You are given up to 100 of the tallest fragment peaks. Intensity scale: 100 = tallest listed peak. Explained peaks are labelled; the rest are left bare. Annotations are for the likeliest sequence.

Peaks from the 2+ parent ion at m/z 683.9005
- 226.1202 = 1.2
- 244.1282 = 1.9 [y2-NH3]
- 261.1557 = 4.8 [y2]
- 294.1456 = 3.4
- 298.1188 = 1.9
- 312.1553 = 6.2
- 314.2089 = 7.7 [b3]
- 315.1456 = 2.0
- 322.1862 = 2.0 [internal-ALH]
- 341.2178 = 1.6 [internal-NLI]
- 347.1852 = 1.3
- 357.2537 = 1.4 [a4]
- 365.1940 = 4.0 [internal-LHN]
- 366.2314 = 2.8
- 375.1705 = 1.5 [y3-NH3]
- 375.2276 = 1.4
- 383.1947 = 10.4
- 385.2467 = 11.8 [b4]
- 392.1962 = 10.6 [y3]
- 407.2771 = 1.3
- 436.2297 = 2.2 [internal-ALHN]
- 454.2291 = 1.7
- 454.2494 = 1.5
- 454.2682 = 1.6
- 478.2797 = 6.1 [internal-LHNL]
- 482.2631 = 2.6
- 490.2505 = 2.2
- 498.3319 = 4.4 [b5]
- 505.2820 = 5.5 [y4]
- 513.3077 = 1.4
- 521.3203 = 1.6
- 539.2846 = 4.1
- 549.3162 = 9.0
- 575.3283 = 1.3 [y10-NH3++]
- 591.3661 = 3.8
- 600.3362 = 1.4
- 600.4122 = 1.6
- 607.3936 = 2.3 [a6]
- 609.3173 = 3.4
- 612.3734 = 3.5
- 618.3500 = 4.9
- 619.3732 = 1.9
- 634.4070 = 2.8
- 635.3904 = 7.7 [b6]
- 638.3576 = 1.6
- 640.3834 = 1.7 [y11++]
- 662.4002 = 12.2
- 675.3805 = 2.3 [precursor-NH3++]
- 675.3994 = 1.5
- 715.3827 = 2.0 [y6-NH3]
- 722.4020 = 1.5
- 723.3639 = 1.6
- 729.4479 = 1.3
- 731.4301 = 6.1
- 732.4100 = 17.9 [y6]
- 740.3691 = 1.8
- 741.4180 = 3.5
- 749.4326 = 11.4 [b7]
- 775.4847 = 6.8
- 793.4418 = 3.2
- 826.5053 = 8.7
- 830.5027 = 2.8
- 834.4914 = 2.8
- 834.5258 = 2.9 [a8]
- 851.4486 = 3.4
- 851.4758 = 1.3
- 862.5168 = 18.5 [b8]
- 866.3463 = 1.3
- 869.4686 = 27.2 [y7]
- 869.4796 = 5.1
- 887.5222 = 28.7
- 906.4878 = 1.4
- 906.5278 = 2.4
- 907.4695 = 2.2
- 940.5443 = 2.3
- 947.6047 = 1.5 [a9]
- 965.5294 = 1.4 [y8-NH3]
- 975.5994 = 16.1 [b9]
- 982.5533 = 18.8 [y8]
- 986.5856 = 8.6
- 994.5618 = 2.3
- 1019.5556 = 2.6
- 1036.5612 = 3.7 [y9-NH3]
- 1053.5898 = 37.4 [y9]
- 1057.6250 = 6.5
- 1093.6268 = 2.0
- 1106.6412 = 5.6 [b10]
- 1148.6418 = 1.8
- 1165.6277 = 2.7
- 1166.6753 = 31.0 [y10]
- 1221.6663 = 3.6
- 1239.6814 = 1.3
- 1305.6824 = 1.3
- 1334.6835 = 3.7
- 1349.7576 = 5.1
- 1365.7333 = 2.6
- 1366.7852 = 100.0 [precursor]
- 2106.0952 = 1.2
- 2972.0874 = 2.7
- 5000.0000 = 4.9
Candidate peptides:
- SIIALHNLIMNK: 0.99
Modified residues: none; Formula: C61H107N17O16S; Intensity explained: 61%; Observed mass: 1365.786 Da; Order taken from the database: N11-K12

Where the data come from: Organism: Adineta vaga. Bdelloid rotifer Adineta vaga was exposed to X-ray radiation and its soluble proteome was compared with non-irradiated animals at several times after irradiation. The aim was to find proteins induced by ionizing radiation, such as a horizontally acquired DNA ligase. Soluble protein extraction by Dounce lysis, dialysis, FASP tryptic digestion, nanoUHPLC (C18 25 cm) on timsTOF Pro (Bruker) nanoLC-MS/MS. Sample conditions: material: whole animal soluble protein extract. Protein digestion was performed with trypsin. Spectrometer: timsTOF Pro.